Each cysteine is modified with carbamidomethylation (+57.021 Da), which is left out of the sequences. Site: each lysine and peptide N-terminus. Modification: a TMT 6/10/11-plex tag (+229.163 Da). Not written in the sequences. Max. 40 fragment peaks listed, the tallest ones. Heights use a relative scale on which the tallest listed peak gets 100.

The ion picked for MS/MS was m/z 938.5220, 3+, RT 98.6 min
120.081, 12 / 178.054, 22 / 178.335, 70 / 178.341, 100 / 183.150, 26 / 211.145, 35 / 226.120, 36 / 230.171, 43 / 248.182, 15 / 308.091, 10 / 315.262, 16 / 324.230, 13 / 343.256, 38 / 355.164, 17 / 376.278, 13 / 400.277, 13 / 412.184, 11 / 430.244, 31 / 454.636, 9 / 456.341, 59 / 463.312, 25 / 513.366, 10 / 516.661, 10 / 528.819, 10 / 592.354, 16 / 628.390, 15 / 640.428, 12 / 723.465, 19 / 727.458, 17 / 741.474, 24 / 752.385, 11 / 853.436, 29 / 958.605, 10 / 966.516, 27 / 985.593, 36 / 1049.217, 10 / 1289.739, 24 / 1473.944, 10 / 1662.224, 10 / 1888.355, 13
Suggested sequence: IIPSTPFPQEGQPLILTCESK
Posterior probability: 99%
Not ruled out: n/a
Modifications: only the fixed ones
Calculated mass: 2812.5450 Da
Mass error: -0.3 ppm
Explained intensity: 48%
Protein match: Cell adhesion molecule 2 (CADM2, Q8N3J6)
Species: Homo sapiens
Stretches of unproven order: P3-S4, P6-F7, P8-Q12, P13-I15
Explained peaks: 376.278 is y1, 463.312 is y2, 592.354 is y3, 752.385 is y4, 853.436 is y5, 966.516 is y6, 1289.739 is y9, 343.256 is b1, 456.341 is b2, 640.428 is b4, 741.474 is b5, 985.593 is b7, 723.465 is b5-H2O, 315.262 is a1, 324.230 is internal PLI, 355.164 is internal PQE, 412.184 is internal PQEG, 120.081 is F immonium, 230.171 is tag ion

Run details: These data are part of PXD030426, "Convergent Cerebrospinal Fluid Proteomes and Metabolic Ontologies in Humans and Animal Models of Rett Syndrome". The study's record names Homo sapiens and Rattus norvegicus. Cleavage enzyme: trypsin. The fragmentation method was HCD, and the measurements were made on Orbitrap Fusion Lumos.